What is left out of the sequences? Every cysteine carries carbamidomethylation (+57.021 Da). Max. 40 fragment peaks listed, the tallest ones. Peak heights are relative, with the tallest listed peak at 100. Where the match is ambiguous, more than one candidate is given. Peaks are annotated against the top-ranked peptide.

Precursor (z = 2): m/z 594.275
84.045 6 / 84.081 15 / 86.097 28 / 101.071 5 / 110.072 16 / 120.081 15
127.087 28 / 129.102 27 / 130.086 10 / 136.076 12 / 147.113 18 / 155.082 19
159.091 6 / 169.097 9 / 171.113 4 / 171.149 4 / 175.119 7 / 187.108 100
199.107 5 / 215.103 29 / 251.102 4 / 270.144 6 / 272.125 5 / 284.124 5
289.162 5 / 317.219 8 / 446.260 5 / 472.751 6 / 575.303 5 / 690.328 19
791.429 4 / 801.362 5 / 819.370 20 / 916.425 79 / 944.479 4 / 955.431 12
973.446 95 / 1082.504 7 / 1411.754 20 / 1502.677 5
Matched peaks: a2 187.108 | y9 973.446 | y8 916.425 | b2 215.103 | int(GP-CO) 127.087 | immonium L/I 86.097 | y1-H2O 129.102 | y7 819.370 | int(GP) 155.082 | y6 690.328 | y1 147.113 | immonium K-NH3 84.081 | y9-H2O 955.431 | y1-NH3 130.086 | y3 317.219 | immonium E-H2O 84.045 | y4 446.260 | y5 575.303 | int(GPE) 284.124 | b3 272.125 | y7-H2O 801.362 | int(GI) 171.113
Top hit: DVGPEDEEGIK (0.99)
Modified residues: none; Formula: C49H78N12O22; Theoretical neutral mass: 1186.5354 Da; Share of listed intensity explained: 79%; Bond coverage: 8 of 10; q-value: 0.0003; Organism: Nematostella vectensis; Order taken from the database: D1-V2, G9-I10

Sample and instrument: Species of origin: Nematostella vectensis. The protein sample was treated with trypsin for digestion. Instrument = Q Exactive. The software merged each recognised isotope cluster into one peak at charge 1.